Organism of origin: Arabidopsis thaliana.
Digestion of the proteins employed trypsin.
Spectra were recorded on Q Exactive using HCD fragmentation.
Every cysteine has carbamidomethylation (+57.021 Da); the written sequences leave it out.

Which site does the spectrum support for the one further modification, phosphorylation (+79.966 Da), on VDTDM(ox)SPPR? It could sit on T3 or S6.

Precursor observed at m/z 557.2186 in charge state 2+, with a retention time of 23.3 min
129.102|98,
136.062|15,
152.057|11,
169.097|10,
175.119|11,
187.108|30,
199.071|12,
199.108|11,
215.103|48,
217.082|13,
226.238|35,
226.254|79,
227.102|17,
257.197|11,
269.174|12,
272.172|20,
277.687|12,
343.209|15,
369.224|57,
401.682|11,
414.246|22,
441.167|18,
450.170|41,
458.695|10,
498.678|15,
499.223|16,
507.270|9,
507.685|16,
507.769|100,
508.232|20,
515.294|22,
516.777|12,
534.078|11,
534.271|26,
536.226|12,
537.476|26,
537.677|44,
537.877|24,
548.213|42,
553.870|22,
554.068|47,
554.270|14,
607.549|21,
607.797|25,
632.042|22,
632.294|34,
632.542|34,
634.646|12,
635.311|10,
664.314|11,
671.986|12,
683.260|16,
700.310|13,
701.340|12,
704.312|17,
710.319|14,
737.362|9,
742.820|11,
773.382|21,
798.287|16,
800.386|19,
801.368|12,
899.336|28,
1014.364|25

The site that agrees with y4 at 536.226, y5 at 683.260 and y6 at 798.287 is S6 and not T3. The modified site is S6, giving VDTDM(ox)S(ph)PPR.

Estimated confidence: 99%
Annotation: 175.119 y1; 272.172 y2; 369.224 y3; 536.226 y4; 683.260 y5; 798.287 y6; 899.336 y7; 450.170 y7²⁺; 1014.364 y8; 507.685 y8²⁺; 215.103 b2; 700.310 y6-H3PO4; 441.167 y7-H2O²⁺; 458.695 y8-H3PO4²⁺; 498.678 y8-H2O²⁺; 187.108 a2; 508.232 prec-H3PO4²⁺; 548.213 prec-H2O²⁺